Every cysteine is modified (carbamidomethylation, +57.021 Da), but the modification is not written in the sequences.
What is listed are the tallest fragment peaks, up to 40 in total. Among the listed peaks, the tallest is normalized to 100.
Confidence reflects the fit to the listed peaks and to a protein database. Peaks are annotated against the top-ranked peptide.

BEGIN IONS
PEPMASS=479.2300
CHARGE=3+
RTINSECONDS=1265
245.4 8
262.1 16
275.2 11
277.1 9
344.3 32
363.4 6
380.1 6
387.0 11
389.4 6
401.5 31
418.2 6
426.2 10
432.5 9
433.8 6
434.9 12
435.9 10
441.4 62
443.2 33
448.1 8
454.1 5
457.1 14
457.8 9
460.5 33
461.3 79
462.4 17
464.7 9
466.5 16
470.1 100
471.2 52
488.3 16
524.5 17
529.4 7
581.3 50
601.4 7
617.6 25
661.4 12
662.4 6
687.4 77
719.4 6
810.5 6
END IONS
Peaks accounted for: 461.3 y4, 687.4 y6 +PE, 344.3 y6++, 401.5 y7++ +N, 524.5 y9++ +VF, 581.3 y10++ +N, 661.4 y11++ +C, 441.4 y11+++, 460.5 y12+++ +G, 275.2 b3 +GGC, 389.4 b4 +N, 488.3 b5 or b9++, 462.4 y4 isotope
Proposed peptide: GGCNVFNPETGKR, 99%
Mods: only the fixed ones
Elemental formula: C59H94N20O20S
Monoisotopic mass: 1434.6674 Da
Matched intensity: 52%
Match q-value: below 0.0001

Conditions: In terms of species, the sample is from Verticillium longisporum. Sample details: strain: Vl43; material: culture supernatant (exoproteome); medium: simulated xylem medium; time: 4 days in test medium after 4 days pre-culture. The proteins had been digested by trypsin. MS instrument: LTQ Orbitrap Velos | fragmentation: CID. Fragments were measured at unit resolution, so match them within 0.5 m/z.